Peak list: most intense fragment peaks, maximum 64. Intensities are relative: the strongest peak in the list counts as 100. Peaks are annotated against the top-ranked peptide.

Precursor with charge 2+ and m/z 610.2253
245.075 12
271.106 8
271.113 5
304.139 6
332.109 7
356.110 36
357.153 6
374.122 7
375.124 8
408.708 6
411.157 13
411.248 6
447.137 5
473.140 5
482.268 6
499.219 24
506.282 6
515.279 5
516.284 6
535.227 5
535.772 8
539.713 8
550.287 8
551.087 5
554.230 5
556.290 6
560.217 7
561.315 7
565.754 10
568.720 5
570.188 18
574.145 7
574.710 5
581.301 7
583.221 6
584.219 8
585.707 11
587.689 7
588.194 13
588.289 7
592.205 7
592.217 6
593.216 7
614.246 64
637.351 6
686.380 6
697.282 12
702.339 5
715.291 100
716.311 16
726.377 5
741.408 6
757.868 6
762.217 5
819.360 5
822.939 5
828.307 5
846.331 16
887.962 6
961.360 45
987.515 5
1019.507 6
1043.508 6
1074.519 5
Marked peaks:
271.106  y2 +DH
499.219  y4 +DL
614.246  y5 +D
715.291  y6 +T
846.331  y7 +M
961.360  y8 +D
374.122  b3 +EED
697.282  y6-18
356.110  b3-18
588.194  b5-18
332.109  int(TDD)
Interpretation: EEDMTDDLDH - secure
Modified residues: none; Formula: C47H70N12O24S; Theoretical neutral mass: 1218.4347 Da; Backbone bonds with an ion: 6 of 9; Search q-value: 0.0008; Stretches of unproven order: D7-L8, D9-H10

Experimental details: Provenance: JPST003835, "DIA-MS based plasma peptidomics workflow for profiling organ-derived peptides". Source species: Mus musculus. Conditions of this sample: material: liver; extract: endogenous peptide extract. Protease: none. Note that the instrument was timsTOF HT.